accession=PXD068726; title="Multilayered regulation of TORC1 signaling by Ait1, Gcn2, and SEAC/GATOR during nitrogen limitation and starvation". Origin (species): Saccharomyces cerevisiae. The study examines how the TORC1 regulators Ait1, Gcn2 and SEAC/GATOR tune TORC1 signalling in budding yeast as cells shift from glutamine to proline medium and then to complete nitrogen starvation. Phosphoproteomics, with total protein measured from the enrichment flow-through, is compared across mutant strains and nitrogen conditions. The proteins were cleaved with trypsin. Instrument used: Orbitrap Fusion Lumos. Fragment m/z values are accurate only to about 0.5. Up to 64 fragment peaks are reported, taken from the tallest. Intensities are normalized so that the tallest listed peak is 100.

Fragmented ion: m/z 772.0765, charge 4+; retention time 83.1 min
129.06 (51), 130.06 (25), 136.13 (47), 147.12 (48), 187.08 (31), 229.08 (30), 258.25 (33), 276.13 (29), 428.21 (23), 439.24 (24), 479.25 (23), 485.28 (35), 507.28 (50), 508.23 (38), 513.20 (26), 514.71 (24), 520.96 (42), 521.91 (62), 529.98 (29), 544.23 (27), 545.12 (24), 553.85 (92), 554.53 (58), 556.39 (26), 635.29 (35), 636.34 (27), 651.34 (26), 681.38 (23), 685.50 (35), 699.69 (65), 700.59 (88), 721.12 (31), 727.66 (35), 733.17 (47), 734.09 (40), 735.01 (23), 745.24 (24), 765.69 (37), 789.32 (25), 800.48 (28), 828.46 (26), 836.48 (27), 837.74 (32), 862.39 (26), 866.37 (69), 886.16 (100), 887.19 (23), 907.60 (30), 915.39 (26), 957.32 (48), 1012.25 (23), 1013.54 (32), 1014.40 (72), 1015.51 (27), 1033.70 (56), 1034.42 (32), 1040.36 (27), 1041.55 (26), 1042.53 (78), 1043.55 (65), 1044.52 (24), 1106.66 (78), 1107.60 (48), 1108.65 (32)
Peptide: S[Phospho]DEEHTFETADAGSSATYPM[Oxidation]QC[Carbamidomethyl]SALRK
Chance of being right: 0.60
Lower-ranked matches: SDEEHT[Phospho]FETADAGSSATYPM[Oxidation]QC[Carbamidomethyl]SALRK [0.10]; SDEEHTFET[Phospho]ADAGSSATYPM[Oxidation]QC[Carbamidomethyl]SALRK [0.10]; SDEEHTFETADAGS[Phospho]SATYPM[Oxidation]QC[Carbamidomethyl]SALRK [0.05]; something unlisted [0.15]
From protein: Eukaryotic translation initiation factor 5A-1 (HYP2, P23301)
Neutral mass: 3084.277 Da
What each peak is (first sequence): 129.06 y1-H2O; 136.13 immonium Y; 147.12 y1; 479.25 b8-H3PO4 2+; 513.20 a4; 529.98 b9-H3PO4 2+; 556.39 y5-H2O; 681.38 b6-H3PO4; 862.39 y7; 957.32 b8-H3PO4; 1106.66 y9; 1107.60 y9 isotope